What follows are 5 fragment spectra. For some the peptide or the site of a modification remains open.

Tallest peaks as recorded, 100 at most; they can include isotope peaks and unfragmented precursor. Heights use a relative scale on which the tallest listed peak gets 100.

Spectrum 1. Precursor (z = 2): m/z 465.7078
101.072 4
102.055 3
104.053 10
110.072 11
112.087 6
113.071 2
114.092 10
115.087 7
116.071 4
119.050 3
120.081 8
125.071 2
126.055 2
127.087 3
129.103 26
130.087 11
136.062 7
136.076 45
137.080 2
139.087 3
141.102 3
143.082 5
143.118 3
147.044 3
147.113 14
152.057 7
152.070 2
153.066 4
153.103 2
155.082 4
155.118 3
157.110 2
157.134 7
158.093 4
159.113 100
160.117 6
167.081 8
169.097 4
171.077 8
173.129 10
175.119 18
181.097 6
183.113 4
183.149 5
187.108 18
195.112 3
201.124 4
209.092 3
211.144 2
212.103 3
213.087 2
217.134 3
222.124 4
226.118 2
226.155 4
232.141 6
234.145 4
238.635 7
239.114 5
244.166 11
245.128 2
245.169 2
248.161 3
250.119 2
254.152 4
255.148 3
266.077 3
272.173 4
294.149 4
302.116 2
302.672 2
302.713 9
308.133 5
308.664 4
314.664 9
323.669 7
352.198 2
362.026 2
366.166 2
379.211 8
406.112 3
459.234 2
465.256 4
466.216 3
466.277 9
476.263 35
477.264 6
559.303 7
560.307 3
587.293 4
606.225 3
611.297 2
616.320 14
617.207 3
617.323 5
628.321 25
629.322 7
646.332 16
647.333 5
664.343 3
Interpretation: SVST(+79.97)PFGR [90%]; SVS(+79.97)TPFGR [10%]
The fragments leave the site open.
Fragment annotation for the first candidate: 112.087 imm R-17, 120.081 imm F, 157.110 y1-18, 158.093 y1-17, 159.113 a2, 160.117 a2+i, 169.097 b2-18, 175.119 y1, 187.108 b2, 232.141 y2, 238.635 y4^2, 323.669 y6-98^2, 379.211 y3, 459.234 y4-17, 476.263 y4, 477.264 y4+i, 559.303 y5-98, 560.307 y5-98+i, 646.332 y6-98, 647.333 y6-98+i

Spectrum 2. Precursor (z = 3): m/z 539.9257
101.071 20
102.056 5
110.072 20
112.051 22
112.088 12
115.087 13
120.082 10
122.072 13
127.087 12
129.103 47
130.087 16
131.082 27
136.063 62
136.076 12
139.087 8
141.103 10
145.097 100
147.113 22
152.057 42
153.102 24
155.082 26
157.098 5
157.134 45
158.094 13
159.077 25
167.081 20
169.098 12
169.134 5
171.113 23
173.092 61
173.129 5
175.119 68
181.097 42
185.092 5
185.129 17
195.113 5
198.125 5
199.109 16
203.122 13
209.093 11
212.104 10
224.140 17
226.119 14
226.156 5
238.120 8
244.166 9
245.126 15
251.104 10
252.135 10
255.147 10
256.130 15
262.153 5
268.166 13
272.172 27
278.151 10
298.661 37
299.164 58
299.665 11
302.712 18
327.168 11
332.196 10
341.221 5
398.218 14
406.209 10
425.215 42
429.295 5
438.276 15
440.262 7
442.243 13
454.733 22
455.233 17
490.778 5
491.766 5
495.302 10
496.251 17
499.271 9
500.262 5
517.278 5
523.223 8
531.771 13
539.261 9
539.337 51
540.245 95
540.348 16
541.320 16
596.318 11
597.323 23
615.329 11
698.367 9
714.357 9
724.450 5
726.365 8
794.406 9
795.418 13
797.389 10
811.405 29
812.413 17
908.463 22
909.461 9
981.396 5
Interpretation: TATALAT(+79.97)PPATSHGNK [95%]
Fragment annotation: 110.072 imm H, 129.103 y1-18, 130.087 y1-17, 131.082 y2^2, 145.097 a2, 147.113 y1, 155.082 b2-18, 173.092 b2, 256.130 b3-18, 327.168 b4-18, 406.209 y8^2, 454.733 y9^2, 455.233 y9^2+i, 496.251 y10-98^2, 531.771 y11-98^2, 714.357 y7, 811.405 y8, 812.413 y8+i, 908.463 y9, 909.461 y9+i

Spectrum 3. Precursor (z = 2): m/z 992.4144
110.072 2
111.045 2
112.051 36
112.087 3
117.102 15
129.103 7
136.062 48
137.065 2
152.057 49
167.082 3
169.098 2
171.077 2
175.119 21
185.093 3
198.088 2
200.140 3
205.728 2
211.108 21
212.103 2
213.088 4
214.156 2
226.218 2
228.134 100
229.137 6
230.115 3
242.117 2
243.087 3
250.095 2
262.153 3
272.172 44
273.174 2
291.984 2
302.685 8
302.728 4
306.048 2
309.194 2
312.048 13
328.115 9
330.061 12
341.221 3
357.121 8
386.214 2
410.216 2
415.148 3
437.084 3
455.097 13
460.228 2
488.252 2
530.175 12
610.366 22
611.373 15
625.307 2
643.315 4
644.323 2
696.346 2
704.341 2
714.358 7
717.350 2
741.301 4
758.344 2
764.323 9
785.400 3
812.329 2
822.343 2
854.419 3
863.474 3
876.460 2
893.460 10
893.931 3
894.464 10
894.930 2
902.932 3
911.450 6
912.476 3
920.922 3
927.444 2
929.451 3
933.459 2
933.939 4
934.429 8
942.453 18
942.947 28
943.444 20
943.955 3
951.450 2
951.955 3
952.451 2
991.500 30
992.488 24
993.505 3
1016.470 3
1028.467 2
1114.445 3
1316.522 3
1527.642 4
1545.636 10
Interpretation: VQIPDDSDSGSAAGSASS(+79.97)PR [35%]; VQIPDDSDSGSAAGSAS(+79.97)SPR [35%]; VQIPDDSDSGSAAGS(+79.97)ASSPR [30%]
The fragments leave the site open.
Fragment annotation for the first candidate: 112.087 imm R-17, 175.119 y1, 200.140 a2, 211.108 b2-17, 212.103 int SAA-18, 228.134 b2, 229.137 b2+i, 230.115 int SAA, 272.172 y2, 273.174 y2+i, 328.115 int PDD, 341.221 b3, 415.148 int PDDS, 530.175 int PDDSD, 643.315 y7-98, 644.323 y7-98+i, 714.358 y8-98, 741.301 y7, 785.400 y9-98, 812.329 y8, 822.343 y17^2, 893.931 y19-98^2, 929.451 y11-98, 1016.470 y12-98, 1114.445 y12, 1316.522 y14, 1527.642 b17-18, 1545.636 b17

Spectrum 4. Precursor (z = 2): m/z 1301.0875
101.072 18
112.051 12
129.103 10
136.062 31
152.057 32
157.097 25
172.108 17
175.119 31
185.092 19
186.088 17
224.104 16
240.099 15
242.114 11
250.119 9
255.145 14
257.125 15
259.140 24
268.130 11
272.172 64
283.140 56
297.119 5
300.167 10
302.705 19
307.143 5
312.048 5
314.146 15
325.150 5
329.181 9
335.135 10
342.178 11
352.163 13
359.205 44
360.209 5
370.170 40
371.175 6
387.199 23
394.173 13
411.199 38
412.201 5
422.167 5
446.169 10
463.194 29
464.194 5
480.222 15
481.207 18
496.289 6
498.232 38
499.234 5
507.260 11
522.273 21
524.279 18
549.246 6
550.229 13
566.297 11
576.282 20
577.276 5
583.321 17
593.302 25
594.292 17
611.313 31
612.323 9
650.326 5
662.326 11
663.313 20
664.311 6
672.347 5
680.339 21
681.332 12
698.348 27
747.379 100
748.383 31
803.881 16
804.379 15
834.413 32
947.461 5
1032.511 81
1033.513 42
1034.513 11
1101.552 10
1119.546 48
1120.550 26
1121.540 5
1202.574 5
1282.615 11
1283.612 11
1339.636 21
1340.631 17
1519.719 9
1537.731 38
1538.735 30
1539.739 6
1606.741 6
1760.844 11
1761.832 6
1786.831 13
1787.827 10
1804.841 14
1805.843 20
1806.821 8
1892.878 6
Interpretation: no confident match

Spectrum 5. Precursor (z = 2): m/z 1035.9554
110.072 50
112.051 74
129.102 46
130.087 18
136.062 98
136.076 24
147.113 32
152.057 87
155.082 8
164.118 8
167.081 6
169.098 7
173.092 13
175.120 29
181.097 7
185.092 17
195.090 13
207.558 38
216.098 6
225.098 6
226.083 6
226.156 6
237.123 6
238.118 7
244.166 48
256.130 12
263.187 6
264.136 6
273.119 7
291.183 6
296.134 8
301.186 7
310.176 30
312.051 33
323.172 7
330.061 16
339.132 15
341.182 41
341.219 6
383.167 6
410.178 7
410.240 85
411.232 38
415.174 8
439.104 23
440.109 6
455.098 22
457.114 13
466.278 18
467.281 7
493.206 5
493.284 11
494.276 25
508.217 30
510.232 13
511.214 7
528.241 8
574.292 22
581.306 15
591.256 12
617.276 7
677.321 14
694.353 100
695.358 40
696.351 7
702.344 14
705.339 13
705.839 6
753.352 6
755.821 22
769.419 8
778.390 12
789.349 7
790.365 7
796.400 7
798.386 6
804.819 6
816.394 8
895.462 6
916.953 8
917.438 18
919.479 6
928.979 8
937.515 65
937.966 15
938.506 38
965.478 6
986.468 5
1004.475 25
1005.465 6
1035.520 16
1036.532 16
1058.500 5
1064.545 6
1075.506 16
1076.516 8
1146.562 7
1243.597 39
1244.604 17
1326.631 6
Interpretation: ATTNGTTT(+79.97)PAASTNGAYTYK [50%]; ATTNGT(+79.97)TTPAASTNGAYTYK [25%]; ATT(+79.97)NGTTTPAASTNGAYTYK [10%]; ATTNGTT(+79.97)TPAASTNGAYTYK [10%]
The fragments leave the site open.
Fragment annotation for the first candidate: 129.102 y1-18, 130.087 y1-17, 136.076 imm Y, 147.113 y1, 155.082 b2-18, 173.092 b2, 256.130 b3-18, 273.119 int TNG, 310.176 y2, 411.232 y3, 528.241 b6-18, 574.292 y4, 702.344 y6, 798.386 y7-18, 816.394 y7, 917.438 y8, 986.468 y9-18, 1004.475 y9, 1005.465 y9+i, 1058.500 y10-17, 1075.506 y10, 1076.516 y10+i, 1146.562 y11, 1243.597 y12, 1244.604 y12+i, 1326.631 y13-98

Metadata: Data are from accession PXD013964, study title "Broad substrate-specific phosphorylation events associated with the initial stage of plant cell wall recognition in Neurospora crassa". This sample is of Neurospora crassa origin. MS instrument: Q Exactive.